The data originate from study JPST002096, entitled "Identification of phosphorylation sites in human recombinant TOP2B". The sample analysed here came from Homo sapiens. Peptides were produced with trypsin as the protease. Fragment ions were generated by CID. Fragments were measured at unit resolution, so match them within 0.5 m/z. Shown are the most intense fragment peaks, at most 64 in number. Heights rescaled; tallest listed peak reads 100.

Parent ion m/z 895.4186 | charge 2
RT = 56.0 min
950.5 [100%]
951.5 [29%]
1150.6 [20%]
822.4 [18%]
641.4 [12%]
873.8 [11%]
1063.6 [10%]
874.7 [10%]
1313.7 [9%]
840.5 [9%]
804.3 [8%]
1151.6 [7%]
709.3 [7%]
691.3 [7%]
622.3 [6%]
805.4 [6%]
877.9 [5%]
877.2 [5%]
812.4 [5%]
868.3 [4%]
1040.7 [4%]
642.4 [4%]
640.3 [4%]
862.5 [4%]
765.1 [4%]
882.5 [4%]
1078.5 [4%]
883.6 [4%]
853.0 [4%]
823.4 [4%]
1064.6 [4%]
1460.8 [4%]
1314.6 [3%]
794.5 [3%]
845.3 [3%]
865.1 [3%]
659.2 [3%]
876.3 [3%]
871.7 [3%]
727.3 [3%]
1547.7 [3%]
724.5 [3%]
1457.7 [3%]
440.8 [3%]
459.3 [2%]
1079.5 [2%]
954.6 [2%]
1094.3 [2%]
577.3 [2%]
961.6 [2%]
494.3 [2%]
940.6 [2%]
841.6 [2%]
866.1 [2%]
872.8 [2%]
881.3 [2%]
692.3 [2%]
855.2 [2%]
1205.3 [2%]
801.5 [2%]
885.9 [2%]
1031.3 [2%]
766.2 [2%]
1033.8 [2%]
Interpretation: ELSFYSIPEFDEWK
Reliability: very strong
Monoisotopic mass: 1788.8247 Da; Cleavages seen: 9 of 13; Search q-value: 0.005; Source protein: DNA topoisomerase 2-beta (TOP2B, Q02880); Species: Homo sapiens; Neutral mass: 1788.823 Da
Ions assigned: 459.3 (b4-H2O); 577.3 (y4); 622.3 (b5-H2O); 640.3 (b5); 709.3 (b6-H2O); 724.5 (y5); 727.3 (b6); 822.4 (b7-H2O); 823.4 (b7-H2O M+1); 840.5 (b7); 841.6 (b7 M+1); 950.5 (y7); 951.5 (y7 M+1); 1063.6 (y8); 1064.6 (y8 M+1); 1150.6 (y9); 1151.6 (y9 M+1); 1313.7 (y10); 1314.6 (y10 M+1); 1457.7 (b12); 1460.8 (y11); 1547.7 (y12)